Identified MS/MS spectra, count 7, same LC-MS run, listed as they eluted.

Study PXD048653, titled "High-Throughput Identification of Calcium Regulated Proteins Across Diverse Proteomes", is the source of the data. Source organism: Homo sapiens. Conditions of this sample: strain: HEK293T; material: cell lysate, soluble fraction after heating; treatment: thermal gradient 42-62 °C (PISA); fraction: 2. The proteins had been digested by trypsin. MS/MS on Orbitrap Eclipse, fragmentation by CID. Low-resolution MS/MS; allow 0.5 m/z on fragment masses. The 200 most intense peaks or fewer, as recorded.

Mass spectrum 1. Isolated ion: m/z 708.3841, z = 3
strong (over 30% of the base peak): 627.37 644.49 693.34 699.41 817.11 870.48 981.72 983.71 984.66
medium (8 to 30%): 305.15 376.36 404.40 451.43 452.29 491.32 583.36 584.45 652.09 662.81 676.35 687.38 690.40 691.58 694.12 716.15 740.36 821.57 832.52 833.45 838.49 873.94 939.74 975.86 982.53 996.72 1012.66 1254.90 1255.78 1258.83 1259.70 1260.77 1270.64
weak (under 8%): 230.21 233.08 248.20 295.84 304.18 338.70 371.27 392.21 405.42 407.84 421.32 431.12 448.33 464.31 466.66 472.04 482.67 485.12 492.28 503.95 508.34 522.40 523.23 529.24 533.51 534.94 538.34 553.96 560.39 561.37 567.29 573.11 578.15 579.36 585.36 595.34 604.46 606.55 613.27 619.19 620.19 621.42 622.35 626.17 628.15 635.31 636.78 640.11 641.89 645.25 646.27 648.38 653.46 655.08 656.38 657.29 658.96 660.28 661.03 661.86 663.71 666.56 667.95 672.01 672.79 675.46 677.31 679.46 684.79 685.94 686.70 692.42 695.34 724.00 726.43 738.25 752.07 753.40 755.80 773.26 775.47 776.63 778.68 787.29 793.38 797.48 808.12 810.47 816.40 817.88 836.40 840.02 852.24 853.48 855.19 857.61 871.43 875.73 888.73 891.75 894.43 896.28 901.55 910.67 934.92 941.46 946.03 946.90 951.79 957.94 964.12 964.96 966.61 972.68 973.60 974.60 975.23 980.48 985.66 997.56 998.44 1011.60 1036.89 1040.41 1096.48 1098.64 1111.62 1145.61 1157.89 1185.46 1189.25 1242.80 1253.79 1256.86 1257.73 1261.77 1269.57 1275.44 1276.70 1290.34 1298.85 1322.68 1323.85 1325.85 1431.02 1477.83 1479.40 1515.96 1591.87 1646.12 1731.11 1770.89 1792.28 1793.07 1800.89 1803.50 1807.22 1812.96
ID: (tmtpro)-ADSDGAK(tmtpro)PEPVAMAR (high, 99%)
Molecular formula: C78[13C]14H153N21[15N]4O29S | Mass error: -1.6 ppm | Share of listed intensity explained: 27% | Bond coverage: 10 of 14
Peak assignments: 376.36 b1, 448.33 y4, 491.32 b2, 492.28 b2 iso1, 583.36 y14+++, 627.37 b7++, 644.49 y6, 652.09 y9++, 676.35 b8++ or b4-NH3, 687.38 y10++, 693.34 b4, 716.15 y11++, 740.36 b9++, 817.11 y13++, 821.57 b6, 838.49 b11++, 870.48 y8, 871.43 y8 iso1, 873.94 b12++, 939.74 b13++, 1253.79 b7

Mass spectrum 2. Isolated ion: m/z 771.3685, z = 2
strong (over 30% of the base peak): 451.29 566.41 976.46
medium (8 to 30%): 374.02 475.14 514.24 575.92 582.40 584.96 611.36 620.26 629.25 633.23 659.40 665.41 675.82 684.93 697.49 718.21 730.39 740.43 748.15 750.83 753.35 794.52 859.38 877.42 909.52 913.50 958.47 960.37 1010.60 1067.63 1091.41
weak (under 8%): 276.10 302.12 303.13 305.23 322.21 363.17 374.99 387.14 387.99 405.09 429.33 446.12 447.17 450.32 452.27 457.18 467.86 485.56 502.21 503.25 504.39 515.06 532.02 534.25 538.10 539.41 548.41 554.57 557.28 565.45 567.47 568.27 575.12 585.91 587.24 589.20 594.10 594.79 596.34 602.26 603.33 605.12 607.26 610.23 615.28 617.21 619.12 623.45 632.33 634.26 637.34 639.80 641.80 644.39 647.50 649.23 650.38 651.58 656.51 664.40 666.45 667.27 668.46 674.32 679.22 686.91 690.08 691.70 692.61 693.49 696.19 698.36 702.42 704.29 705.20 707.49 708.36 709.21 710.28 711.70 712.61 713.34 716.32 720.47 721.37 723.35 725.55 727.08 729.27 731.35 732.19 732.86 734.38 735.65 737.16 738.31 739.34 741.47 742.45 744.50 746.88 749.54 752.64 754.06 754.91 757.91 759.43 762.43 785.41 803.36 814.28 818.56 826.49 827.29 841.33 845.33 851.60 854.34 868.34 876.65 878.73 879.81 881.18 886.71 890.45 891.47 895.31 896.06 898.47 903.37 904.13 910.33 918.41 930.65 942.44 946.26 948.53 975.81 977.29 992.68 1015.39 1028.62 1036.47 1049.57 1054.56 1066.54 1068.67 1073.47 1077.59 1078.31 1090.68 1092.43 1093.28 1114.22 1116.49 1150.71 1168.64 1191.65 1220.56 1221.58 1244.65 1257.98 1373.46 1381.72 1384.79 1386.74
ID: (ac)-MEATGTDEVDK(tmtpro) (high, 99%)
Molecular formula: C57[13C]7H105N13[15N]2O26S | Mass error: -1.7 ppm | Share of listed intensity explained: 57% | Bond coverage: 10 of 10
Peak assignments: 303.13 b2, 451.29 y1, 452.27 y1 iso1, 457.18 b4-H2O, 475.14 b4, 514.24 b5-H2O, 515.06 b5-H2O iso1, 548.41 y2-H2O, 566.41 y2, 567.47 y2 iso1, 575.92 y8-H2O++, 584.96 y8++, 611.36 y9-H2O++, 615.28 b6-H2O, 620.26 y9++, 633.23 b6, 634.26 b6 iso1, 665.41 y3, 666.45 y3 iso1, 675.82 y10-H2O++, 684.93 y10++, 730.39 b7-H2O, 731.35 b7-H2O iso1, 762.43 precursor-H2O++, 794.52 y4, 859.38 b8-H2O, 877.42 b8, 909.52 y5, 910.33 y5 iso1, 958.47 b9-H2O, 976.46 b9, 977.29 b9 iso1, 1010.60 y6, 1049.57 y7-H2O, 1067.63 y7, 1068.67 y7 iso1, 1073.47 b10-H2O, 1091.41 b10, 1092.43 b10 iso1, 1150.71 y8-H2O, 1168.64 y8

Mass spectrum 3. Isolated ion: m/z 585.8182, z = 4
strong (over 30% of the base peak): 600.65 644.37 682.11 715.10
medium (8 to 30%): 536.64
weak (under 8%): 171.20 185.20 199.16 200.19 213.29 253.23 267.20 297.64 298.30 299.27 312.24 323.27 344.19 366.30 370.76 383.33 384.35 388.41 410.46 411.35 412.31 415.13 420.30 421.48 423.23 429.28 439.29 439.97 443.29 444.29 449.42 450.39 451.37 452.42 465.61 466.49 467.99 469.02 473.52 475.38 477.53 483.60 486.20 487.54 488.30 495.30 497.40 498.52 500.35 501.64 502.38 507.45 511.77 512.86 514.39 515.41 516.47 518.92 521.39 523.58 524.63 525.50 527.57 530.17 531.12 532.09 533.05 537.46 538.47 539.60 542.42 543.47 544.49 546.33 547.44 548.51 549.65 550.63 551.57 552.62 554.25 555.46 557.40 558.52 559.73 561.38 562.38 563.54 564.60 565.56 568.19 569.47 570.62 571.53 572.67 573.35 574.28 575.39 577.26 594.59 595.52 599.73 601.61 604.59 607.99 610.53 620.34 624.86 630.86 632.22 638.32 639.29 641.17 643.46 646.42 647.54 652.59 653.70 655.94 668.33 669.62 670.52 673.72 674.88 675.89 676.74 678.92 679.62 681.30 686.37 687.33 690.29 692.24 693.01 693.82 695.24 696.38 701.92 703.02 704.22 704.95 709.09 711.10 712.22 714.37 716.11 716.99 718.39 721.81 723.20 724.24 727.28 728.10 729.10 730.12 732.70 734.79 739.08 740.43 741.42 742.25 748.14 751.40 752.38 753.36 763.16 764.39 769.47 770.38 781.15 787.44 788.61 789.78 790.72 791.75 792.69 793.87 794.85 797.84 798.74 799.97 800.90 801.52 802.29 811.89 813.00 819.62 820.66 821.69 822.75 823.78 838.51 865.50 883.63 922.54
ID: (tmtpro)-VVVLMGSTSDLGHC(cam)EK(tmtpro) (fairly high, 90%)
Molecular formula: C88[13C]14H172N22[15N]4O31S2 | Mass error: -1.6 ppm | Share of listed intensity explained: 7% | Bond coverage: 3 of 15
Peak assignments: 467.99 y5++, 524.63 y6++, 536.64 y12-H2O+++, 638.32 b10-H2O++, 748.14 y11++

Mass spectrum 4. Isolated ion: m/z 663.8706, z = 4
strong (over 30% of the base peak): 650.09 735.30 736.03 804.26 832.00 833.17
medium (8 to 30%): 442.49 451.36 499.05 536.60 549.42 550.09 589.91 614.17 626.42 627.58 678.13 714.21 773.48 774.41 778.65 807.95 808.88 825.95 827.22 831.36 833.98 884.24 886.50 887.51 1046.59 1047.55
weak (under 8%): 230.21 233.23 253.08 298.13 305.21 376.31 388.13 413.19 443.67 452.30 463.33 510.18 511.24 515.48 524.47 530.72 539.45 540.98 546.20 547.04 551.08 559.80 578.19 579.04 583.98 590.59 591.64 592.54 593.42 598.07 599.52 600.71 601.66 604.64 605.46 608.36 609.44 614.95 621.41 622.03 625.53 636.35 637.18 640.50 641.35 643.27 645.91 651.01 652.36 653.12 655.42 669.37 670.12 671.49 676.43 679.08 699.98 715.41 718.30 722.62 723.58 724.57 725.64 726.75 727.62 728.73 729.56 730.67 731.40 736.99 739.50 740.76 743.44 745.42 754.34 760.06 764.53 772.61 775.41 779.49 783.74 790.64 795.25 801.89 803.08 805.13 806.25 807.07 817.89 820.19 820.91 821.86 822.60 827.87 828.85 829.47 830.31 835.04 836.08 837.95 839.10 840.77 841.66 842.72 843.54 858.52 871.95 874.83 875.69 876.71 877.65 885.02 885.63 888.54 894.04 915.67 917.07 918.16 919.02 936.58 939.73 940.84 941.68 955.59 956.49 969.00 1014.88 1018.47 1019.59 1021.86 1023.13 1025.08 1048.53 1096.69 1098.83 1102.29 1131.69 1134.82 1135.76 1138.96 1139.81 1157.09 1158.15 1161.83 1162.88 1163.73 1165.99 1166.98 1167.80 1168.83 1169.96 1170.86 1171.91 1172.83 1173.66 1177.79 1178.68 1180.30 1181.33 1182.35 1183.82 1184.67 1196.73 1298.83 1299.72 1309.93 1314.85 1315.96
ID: (tmtpro)-ASYFIC(cam)HDQETIK(tmtpro)K(tmtpro) (high, 99%)
Molecular formula: C101[13C]21H193N23[15N]6O33S | Mass error: -1.1 ppm | Share of listed intensity explained: 36% | Bond coverage: 12 of 13
Peak assignments: 376.31 b1, 442.49 y2++, 451.36 y1, 452.30 y1 iso1, 499.05 y3++, 536.60 y8+++, 549.42 y4++, 589.91 y9+++, 592.54 b7++, 614.17 y5++, 626.42 b3, 650.09 b8++, 678.13 y6++, 714.21 b9++, 735.30 y7++, 773.48 b4, 778.65 b10++, 804.26 y8++, 884.24 y9++, 886.50 b5, 887.51 b5 iso1, 1046.59 b6, 1047.55 b6 iso1

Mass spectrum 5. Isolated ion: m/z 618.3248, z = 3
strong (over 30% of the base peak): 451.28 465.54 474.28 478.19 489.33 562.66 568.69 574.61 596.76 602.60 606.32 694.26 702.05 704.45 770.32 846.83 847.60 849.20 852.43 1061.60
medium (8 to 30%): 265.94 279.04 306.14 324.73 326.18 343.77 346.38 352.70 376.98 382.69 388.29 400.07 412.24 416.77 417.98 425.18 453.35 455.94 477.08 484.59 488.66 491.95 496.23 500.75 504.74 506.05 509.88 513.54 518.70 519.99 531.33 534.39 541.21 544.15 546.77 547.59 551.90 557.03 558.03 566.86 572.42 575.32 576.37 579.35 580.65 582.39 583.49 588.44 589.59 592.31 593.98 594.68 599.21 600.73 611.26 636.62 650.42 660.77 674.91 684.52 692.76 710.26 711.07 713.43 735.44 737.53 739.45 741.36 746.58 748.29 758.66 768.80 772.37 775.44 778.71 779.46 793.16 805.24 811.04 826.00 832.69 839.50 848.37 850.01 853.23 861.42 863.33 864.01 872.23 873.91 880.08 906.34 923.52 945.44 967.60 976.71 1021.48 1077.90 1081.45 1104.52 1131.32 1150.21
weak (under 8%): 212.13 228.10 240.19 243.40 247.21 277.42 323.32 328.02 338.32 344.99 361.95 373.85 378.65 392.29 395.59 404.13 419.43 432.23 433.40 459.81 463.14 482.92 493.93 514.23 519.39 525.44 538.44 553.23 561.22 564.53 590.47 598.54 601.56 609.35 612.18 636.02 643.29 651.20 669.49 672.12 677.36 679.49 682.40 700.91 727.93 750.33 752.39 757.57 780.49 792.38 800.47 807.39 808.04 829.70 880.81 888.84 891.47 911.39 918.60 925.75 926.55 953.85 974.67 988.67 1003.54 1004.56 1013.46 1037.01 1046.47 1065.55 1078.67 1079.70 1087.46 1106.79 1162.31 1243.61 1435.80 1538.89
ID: (tmtpro)-ALSQQDGGPLDSTFI (fairly high, 90%)
Molecular formula: C75[13C]7H130N18[15N]2O28 | Mass error: -0.7 ppm | Share of listed intensity explained: 15% | Bond coverage: 11 of 14
Peak assignments: 279.04 y2, 474.28 b6++, 489.33 b2, 531.33 b8++, 582.39 y5, 636.62 b10++, 677.36 y6-H2O, 694.26 b11++, 704.45 b4, 737.53 b12++, 792.38 y7, 852.43 b14-H2O++, 861.42 b14++, 1004.56 b7, 1021.48 y10, 1061.60 b8

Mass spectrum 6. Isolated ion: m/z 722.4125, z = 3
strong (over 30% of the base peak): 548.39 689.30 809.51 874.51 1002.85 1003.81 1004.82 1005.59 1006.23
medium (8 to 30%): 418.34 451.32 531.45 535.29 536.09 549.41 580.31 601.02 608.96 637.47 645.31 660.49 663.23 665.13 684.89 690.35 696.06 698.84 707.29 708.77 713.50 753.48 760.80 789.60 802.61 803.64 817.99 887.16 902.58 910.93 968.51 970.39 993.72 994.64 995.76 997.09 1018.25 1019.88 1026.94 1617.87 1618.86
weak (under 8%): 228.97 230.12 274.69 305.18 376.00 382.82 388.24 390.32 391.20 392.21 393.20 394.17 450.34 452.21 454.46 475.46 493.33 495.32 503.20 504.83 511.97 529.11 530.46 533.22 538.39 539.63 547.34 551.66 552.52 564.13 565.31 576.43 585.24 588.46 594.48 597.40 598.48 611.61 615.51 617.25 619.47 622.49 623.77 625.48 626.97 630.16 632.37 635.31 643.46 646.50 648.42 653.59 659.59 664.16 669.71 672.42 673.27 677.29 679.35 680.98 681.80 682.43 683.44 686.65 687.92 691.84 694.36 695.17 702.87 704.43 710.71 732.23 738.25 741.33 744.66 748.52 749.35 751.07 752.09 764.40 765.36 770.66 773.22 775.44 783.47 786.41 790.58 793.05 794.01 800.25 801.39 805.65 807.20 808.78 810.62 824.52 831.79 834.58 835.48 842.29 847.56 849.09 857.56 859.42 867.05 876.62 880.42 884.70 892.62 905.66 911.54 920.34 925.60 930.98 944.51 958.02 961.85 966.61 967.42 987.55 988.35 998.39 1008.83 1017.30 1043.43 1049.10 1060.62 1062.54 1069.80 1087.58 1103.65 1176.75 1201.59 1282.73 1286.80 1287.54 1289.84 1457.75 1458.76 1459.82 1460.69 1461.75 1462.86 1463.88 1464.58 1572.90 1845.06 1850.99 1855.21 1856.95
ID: (tmtpro)-LLEEIC(cam)NLGRDPK(tmtpro) (high, 99%)
Molecular formula: C82[13C]14H163N21[15N]4O28S | Mass error: -0.7 ppm | Share of listed intensity explained: 27% | Bond coverage: 10 of 12
Peak assignments: 390.32 a1, 418.34 b1, 451.32 y1, 452.21 y1 iso1, 531.45 b2, 548.39 y2, 549.41 y2 iso1, 645.31 b8++, 660.49 b3, 665.13 b9-H2O++, 689.30 y9++, 753.48 y10++, 789.60 b4, 790.58 b4 iso1, 809.51 b11++, 817.99 y11++, 874.51 y12++, 876.62 y5, 902.58 b5, 1062.54 b6, 1103.65 y7, 1176.75 b7, 1617.87 b11, 1618.86 b11 iso1

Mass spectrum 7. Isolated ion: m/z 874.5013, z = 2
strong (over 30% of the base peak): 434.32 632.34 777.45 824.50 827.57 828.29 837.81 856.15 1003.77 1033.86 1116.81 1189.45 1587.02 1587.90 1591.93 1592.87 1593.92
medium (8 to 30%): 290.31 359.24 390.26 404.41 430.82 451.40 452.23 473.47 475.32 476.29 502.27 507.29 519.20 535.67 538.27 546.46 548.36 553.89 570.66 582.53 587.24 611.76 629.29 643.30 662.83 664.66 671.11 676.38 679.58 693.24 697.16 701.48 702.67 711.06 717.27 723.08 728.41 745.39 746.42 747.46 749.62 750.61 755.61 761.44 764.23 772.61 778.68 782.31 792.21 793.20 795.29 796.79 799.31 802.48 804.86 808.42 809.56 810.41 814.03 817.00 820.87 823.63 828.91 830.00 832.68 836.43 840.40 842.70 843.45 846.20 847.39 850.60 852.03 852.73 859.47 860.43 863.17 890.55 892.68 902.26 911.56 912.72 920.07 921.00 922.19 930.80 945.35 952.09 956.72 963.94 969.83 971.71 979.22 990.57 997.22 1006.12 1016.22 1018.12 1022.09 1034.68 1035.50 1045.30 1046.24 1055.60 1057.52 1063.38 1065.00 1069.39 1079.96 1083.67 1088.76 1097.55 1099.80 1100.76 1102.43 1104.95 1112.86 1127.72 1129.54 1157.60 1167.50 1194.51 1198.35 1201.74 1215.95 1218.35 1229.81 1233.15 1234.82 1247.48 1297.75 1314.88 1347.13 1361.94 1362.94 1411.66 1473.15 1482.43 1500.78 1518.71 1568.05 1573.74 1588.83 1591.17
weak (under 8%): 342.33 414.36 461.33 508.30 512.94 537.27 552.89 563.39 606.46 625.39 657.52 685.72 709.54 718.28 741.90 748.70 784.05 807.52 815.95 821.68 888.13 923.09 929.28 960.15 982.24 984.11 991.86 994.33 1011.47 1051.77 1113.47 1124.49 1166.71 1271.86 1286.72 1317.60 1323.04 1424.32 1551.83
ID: (tmtpro)-ELTELLLLC(cam)PSR (fairly high, 90%)
Molecular formula: C71[13C]7H135N17[15N]2O23S | Mass error: +0.3 ppm | Share of listed intensity explained: 14% | Bond coverage: 9 of 11
Peak assignments: 342.33 y3-NH3, 359.24 y3, 434.32 b1, 502.27 y4-NH3, 519.20 y4, 632.34 y5, 728.41 y6-NH3, 745.39 y6, 777.45 b4, 890.55 b5, 971.71 y8, 1003.77 b6, 1083.67 y9-NH3, 1100.76 y9, 1116.81 b7, 1201.74 y10, 1229.81 b8, 1297.75 y11-NH3, 1314.88 y11